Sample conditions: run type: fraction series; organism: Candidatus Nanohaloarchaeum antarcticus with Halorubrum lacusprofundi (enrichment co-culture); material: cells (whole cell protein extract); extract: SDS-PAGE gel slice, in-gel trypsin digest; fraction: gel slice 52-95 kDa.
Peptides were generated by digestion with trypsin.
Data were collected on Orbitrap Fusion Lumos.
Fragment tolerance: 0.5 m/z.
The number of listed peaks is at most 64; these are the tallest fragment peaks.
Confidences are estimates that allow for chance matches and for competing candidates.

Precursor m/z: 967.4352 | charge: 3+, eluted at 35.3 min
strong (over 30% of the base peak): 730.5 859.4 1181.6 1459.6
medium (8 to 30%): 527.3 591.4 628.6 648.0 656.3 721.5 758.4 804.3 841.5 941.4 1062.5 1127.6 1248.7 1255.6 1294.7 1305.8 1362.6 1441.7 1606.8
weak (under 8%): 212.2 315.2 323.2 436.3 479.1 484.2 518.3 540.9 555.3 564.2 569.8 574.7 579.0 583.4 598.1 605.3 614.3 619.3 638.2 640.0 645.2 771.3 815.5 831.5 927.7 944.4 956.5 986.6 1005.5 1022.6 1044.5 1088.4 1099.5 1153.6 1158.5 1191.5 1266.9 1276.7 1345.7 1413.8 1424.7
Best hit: GESAYHLTPPQIFPGGGEGYADHWQGE - 99%
Mods: none | Elemental formula: C131H178N34O42 | Monoisotopic mass: 2899.2838 Da | Error: -0.0 ppm
Marked peaks: 315.2 y3-H2O; 323.2 b6^2; 527.3 b10^2; 591.4 b11^2; 638.2 y5-H2O; 645.2 b6; 648.0 b12^2; 656.3 y5; 721.5 b13^2 or y14-H2O^2; 730.5 y14^2; 758.4 b7; 771.3 y6; 804.3 y15^2; 831.5 a8; 841.5 b8-H2O; 859.4 b8; 956.5 b9; 1005.5 y8; 1044.5 y9-H2O; 1062.5 y9; 1153.6 a11; 1181.6 b11; 1191.5 y10; 1248.7 y11; 1276.7 b12-H2O; 1294.7 b12; 1362.6 y13; 1441.7 b13; 1459.6 y14; 1606.8 y15